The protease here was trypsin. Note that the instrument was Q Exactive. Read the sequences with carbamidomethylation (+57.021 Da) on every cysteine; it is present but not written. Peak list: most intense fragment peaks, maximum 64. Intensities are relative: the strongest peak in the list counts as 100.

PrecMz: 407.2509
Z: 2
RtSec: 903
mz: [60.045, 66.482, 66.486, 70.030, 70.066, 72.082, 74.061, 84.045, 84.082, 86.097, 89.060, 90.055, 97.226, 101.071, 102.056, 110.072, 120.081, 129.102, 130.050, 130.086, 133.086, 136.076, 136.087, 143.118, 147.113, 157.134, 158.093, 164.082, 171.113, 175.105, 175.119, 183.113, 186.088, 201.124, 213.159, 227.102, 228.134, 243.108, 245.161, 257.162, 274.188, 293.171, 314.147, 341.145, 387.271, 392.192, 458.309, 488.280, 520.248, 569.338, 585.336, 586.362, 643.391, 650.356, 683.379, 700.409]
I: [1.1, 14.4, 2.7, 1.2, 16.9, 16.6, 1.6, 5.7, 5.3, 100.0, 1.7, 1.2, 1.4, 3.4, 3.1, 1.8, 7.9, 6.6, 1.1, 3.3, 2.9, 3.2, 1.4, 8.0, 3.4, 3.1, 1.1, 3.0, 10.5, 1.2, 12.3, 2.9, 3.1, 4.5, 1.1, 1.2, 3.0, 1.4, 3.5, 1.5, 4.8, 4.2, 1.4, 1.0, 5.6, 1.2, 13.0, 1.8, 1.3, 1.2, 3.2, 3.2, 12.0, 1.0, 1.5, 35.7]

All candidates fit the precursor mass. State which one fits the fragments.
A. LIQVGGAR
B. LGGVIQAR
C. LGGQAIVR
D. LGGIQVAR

C. The number of matched b and y ions is 2 for A, 6 for B, 9 for C and 6 for D.

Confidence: near certain, 99%
Peak assignments:
175.12,y1
274.19,y2
387.27,y3
458.31,y4
586.36,y5
643.39,y6
700.41,y7
171.11,b2
228.13,b3
158.09,y1-NH3
257.16,y2-NH3
569.34,y5-NH3
683.38,y7-NH3
143.12,a2
186.09,internal-GQ
213.16,internal-IV
243.11,internal-GGQ
314.15,internal-GGQA
72.08,imm(V)
84.05,imm(Q-NH3)
86.10,imm(L/I)
101.07,imm(Q)